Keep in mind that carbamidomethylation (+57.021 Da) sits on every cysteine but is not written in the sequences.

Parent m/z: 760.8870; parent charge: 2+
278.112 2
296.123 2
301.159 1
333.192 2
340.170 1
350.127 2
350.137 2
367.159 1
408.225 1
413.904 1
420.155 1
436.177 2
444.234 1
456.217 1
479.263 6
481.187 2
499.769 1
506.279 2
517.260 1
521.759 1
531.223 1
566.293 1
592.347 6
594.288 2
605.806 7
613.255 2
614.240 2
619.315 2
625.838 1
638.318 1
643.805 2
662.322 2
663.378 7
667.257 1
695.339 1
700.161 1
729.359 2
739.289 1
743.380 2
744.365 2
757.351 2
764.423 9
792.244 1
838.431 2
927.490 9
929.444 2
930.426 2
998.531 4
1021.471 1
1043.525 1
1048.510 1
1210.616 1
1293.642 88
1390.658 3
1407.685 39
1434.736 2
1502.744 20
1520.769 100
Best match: INT[Dehydrated]PDAYTALFNAK (confidence 0.90)
Elemental formula: C70H105N17O21
Error: -5.0 ppm
Matched intensity: 82%
From protein: PEP-CTERM protein-sorting domain-containing protein (Amuc_0990, B2UQT4)
Residues: 87-100
Order taken from the database: F11-K14
Peak annotations: y4 479.263; y5 592.347; y6 663.378; y7 764.423; y8 927.490; y9 998.531; y9²⁺ 499.769; y11 1210.616; y11²⁺ 605.806; y12 1293.642; y13 1407.685; b4 408.225; b6 594.288; b7 757.351; b9 929.444; y12-H2O²⁺ 638.318; y13-NH3 1390.658; y13-H2O²⁺ 695.339; a6 566.293; a7 729.359; precursor 1520.769; int(T[Dehydrated]PD-H2O) 278.112; int(T[Dehydrated]PD) 296.123; int(DAY) 350.137; int(T[Dehydrated]PDA) 367.159

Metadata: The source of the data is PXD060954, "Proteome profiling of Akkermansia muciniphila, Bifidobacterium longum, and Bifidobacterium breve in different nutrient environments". This sample is of Akkermansia muciniphila ATCC BAA-835 origin. Cell pellets lysed in 8 M urea, reduced, FASP alkylation and trypsin digestion, C18 ZipTip desalting; nanoElute C18 (25 cm Aurora) separation on a timsTOF Pro in positive DDA-PASEF mode; spectral counting (NSAF) quantification. Recorded for this sample: strain: ATCC BAA-835; treatment: monoculture; medium: BHI base medium; material: cell pellet; time: 24 h. The protease here was trypsin. MS instrument: timsTOF Pro.